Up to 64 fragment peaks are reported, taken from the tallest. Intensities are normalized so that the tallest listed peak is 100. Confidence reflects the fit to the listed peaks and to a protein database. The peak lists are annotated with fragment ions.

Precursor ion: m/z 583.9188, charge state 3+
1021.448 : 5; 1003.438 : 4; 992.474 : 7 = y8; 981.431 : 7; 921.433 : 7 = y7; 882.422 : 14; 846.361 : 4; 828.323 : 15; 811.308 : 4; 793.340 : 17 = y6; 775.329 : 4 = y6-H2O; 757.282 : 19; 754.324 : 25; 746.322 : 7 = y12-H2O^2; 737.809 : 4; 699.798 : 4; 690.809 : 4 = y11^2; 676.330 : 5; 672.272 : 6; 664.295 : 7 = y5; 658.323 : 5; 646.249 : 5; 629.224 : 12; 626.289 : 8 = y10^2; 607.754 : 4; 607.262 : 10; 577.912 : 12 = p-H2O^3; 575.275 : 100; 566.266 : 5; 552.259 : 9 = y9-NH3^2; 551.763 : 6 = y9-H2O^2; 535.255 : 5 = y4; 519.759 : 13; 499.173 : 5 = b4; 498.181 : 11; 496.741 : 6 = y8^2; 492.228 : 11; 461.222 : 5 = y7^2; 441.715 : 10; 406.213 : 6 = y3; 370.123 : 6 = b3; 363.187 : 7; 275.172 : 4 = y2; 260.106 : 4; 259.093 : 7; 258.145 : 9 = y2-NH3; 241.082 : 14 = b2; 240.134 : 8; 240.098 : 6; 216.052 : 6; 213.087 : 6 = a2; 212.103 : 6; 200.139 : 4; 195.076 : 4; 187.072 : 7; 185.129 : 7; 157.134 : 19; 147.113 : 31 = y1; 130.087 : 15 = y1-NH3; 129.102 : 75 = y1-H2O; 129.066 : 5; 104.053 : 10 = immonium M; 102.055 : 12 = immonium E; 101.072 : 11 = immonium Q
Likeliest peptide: [Gln->pyro-Glu]-QEEEMQAKEEEMQK
Certainty: 99%
PTMs: cyclisation to pyroglutamate on the N-terminus | Calculated monoisotopic mass: 1748.7233 Da | Error: +6.4 ppm | Backbone bonds with an ion: 11 of 13 | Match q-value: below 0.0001 | Protein's organism: Mus musculus | Neutral mass: 1748.735 Da | Order not shown by the fragments: Q1-E2, M5-Q6

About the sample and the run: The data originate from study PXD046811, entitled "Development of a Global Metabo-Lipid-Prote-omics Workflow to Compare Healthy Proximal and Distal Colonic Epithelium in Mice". The sample material stems from Mus musculus. The sample: genotype: wild type; health: healthy. The digest was prepared with trypsin. Note that the data were acquired on Q Exactive HF-X with HCD fragmentation.